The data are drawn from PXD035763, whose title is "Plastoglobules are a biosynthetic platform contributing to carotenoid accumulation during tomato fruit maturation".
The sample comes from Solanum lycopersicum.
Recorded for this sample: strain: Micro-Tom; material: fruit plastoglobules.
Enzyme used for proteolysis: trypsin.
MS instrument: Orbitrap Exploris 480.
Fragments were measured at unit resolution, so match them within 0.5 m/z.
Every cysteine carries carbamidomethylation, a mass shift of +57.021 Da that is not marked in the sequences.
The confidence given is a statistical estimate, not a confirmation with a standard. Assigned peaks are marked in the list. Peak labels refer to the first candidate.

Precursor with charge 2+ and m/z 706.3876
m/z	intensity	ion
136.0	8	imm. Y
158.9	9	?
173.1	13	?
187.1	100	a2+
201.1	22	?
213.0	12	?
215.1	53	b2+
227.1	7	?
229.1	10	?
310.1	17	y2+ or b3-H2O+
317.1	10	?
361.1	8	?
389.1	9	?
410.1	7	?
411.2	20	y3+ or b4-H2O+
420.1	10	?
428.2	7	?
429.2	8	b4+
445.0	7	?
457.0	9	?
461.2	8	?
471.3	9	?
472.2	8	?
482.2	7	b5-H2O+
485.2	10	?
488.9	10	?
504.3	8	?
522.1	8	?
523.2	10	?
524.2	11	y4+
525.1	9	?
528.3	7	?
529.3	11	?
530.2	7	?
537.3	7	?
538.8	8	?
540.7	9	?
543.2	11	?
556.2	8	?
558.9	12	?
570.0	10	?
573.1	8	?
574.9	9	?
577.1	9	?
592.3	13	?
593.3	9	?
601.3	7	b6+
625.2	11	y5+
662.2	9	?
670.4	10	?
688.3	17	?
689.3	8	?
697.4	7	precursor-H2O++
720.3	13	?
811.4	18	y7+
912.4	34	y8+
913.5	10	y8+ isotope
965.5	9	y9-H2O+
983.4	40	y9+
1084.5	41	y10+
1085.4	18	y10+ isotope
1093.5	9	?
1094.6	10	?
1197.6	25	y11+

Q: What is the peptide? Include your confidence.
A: TLLTATGETITYK
Assignment confidence: 0.99